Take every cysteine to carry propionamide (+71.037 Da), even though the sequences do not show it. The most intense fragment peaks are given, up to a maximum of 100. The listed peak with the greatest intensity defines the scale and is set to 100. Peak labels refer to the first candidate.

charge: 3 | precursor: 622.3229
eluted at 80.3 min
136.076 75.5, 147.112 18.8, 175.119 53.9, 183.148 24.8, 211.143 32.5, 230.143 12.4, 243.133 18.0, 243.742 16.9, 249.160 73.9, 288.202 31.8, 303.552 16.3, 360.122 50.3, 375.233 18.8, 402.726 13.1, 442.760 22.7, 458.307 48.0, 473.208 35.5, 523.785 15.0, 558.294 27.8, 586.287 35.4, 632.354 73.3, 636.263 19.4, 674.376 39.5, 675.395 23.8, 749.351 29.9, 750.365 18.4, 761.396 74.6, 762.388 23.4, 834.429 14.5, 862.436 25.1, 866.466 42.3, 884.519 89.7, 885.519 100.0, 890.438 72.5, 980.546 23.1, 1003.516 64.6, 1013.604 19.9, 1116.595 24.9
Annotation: 136.076 is immonium Y | 175.119 is y1 | 183.148 is int. LP-28 | 211.143 is int. LP | 243.133 is int. LE | 249.160 is a2 | 288.202 is y2 | 360.122 is int. PDM[Oxidation] | 458.307 is y4 | 473.208 is int. LPDM[Oxidation] | 586.287 is int. PDM[Oxidation]LL | 632.354 is y5 | 636.263 is b5 | 749.351 is b6 | 761.396 is y6 | 862.436 is b7 | 890.438 is y7 | 1003.516 is y8 | 1116.595 is y9
Peptide call: YLPDM[Oxidation]LLLEECGLLR
How sure: 99%
Formula: C83H137N19O25S2
Error: -0.3 ppm
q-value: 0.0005
Protein match: Catechol O-methyltransferase (COMT, A7MBI7)
Order taken from the database: Y1-M5, G12-L13

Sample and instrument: The sample material stems from Bos taurus. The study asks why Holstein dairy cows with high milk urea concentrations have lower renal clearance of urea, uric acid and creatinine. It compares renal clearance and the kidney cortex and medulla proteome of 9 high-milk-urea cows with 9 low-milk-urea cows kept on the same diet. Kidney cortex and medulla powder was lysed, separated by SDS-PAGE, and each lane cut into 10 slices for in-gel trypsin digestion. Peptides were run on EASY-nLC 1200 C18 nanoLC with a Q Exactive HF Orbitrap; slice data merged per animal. Conditions of this sample: strain: German Holstein; material: kidney cortex and medulla; medium: total mixed ration, 15% crude protein. Proteins were subjected to digestion with trypsin. Mass spectrometer: Q Exactive HF.